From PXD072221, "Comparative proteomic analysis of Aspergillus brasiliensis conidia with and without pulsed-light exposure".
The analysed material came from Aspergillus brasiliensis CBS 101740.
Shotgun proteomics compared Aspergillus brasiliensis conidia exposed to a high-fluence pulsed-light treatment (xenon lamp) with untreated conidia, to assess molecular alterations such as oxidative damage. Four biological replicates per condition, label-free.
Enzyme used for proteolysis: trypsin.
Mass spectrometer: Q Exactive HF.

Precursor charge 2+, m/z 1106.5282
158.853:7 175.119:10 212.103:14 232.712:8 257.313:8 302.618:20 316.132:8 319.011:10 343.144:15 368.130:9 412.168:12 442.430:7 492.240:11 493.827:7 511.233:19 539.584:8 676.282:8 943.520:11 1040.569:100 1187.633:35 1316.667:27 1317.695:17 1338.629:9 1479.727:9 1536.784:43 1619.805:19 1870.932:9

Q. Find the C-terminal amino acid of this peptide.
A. Arginine, i.e. R.

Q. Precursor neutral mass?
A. The neutral mass is 2211.042 Da, from (m/z − 1.00728) × 2.

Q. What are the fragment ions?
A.
175.12 → y1
212.10 → b2
316.13 → internal-PMS
343.14 → b3
368.13 → internal-M[+15.9949]GY
412.17 → b4-H2O
492.24 → y4
511.23 → b5-H2O
676.28 → b6
943.52 → y8
1040.57 → y9
1187.63 → y10
1316.67 → y11
1479.73 → y12
1536.78 → y13
1619.81 → y14-CH4SO

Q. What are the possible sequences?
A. NPMSVM[+15.9949]GYEFPPLLQTTDR (confidence 0.99)